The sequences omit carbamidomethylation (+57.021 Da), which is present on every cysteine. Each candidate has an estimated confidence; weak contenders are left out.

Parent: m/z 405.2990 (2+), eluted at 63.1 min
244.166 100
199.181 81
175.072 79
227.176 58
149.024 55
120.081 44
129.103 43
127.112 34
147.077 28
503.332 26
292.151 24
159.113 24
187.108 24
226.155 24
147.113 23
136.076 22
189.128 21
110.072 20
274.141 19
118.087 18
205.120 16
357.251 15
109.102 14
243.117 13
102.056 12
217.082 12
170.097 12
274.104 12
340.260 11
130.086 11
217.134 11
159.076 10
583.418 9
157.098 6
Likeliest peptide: ILLLIPK
ID confidence: 0.15
Competing matches: LLLLLPK 0.15; LLLLIPK 0.15; LLLIIPK 0.15
Fragment assignments (best match):
m/z 147.113: y1+
m/z 244.166: y2+
m/z 357.251: y3+
m/z 583.418: y5+
m/z 227.176: b2+
m/z 340.260: b3+
m/z 129.103: y1-H2O+
m/z 130.086: y1-NH3+
m/z 226.155: y2-H2O+
m/z 199.181: a2+

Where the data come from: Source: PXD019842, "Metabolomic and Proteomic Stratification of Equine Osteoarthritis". The sample was prepared from Equus caballus. Sample conditions: material: synovial fluid; extract: ProteoMiner depleted. Proteins were digested with trypsin. Spectrometer: Q Exactive.